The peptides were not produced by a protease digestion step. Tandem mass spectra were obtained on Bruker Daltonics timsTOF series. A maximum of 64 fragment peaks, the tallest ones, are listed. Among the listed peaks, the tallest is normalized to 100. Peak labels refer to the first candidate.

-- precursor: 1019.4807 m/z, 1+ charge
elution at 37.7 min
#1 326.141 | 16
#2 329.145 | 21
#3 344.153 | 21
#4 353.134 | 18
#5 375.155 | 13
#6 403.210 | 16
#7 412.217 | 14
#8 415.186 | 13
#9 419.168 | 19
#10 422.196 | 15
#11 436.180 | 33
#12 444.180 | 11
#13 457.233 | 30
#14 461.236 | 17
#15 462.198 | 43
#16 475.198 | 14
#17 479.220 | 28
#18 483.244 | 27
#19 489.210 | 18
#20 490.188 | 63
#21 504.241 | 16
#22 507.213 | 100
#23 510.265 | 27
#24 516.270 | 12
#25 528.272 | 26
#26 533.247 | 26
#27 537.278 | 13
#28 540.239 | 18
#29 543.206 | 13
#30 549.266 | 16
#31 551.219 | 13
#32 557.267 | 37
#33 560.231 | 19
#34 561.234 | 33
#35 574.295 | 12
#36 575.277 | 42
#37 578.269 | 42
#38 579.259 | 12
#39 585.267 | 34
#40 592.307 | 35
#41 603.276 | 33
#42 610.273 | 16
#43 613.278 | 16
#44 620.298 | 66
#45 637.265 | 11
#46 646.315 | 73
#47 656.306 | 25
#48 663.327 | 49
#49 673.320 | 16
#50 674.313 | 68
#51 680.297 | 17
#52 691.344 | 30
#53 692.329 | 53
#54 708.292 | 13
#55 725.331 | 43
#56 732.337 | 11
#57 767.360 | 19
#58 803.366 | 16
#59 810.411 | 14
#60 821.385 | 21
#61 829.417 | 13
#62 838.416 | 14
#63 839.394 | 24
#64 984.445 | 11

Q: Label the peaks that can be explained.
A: 329.15 (y2) | 344.15 (internal-SANA) | 419.17 (b4-NH3) | 436.18 (b4) | 479.22 (a5) | 489.21 (b5-H2O) | 490.19 (b5-NH3) | 507.21 (b5) | 592.31 (a6) | 603.28 (b6-NH3) | 620.30 (b6) | 673.32 (b7-H2O) | 674.31 (b7-NH3) | 691.34 (b7) | 810.41 (a8) | 821.39 (b8-NH3) | 838.42 (b8) | 839.39 (y8-NH3)

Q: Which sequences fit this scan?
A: YSANAIAFY 0.99

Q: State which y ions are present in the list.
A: y2.

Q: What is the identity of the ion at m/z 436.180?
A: Peak at m/z 436.180, assigned b4: the first 4 residues (YSAN), charge 1+.

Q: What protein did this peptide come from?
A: N-acetyl-D-glucosamine kinase (NAGK, Q9UJ70), residues 331 to 339.